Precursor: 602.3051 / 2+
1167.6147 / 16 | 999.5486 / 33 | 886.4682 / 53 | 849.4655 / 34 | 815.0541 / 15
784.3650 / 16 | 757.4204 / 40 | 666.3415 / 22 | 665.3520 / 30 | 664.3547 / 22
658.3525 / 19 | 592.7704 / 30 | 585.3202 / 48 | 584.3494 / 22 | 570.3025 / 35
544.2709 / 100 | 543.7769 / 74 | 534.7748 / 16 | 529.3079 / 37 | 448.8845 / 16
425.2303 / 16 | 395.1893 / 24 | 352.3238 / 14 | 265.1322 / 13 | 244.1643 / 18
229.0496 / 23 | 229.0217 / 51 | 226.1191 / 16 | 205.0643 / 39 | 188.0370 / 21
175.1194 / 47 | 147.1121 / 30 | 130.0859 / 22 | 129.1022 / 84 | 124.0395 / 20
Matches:
  GM(+15.99)IEVEPEKR: confident
Elemental formula: C50H86N14O18S
Cleavages seen: 6 of 9
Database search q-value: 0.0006
Organism: Homo sapiens
Order not fixed by the main ion series: G1-M2, P7-K9
Peaks accounted for: y_1 (175.1194) | b_2 (205.0643) | y_4 (529.3079) | y_5 (658.3525) | y_6 (757.4204) | y_7 (886.4682) | y_8 (999.5486)

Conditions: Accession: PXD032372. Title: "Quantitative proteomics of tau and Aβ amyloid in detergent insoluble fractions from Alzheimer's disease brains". The sample comes from Homo sapiens. Sample details: material: frontal cortex; clinical group: Alzheimer's disease. Peptides were produced with trypsin as the protease. These are HCD spectra acquired on Orbitrap Eclipse.